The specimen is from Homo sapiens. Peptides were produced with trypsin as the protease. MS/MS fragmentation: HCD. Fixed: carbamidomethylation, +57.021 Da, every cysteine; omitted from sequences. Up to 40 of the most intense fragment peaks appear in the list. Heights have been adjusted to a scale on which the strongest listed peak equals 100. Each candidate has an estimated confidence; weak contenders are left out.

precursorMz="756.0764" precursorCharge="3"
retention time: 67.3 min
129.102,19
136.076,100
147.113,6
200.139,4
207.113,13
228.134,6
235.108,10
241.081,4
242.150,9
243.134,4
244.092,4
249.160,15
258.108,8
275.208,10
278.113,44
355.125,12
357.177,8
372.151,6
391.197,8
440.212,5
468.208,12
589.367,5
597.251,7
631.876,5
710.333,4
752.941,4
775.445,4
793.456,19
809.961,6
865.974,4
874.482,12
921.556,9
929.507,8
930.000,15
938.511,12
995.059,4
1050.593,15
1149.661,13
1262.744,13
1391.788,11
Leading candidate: (carb)-AYIQENLELVEKGFSNLKK
Estimated probability: 0.99
Elemental formula: C102H164N26O32 | Calculated mass: 2265.2005 Da | Precursor mass error: +3.0 ppm | Bond coverage: 14 of 18 | Protein match: C-1-tetrahydrofolate synthase, cytoplasmic (MTHFD1, P11586) | Location: 722-740
Ion assignments: 129.102: y1-H2O | 136.076: immonium Y | 147.113: y1 | 200.139: internal NL-CO | 207.113: internal FS-CO | 228.134: internal NL | 235.108: internal FS | 242.150: internal IQ | 243.134: internal LE | 244.092: internal EN | 258.108: internal QE | 275.208: y2 | 278.113: b2 | 357.177: internal ENL | 372.151: internal QEN | 391.197: b3 | 589.367: y5 | 631.876: y11++ | 752.941: y13++ | 775.445: y7-H2O | 793.456: y7 | 809.961: y14++ | 865.974: y15-NH3++ | 874.482: y15++ | 921.556: y8 | 929.507: y16-H2O++ | 930.000: y16-NH3++ | 938.511: y16++ | 995.059: y17++ | 1050.593: y9 | 1149.661: y10 | 1262.744: y11 | 1391.788: y12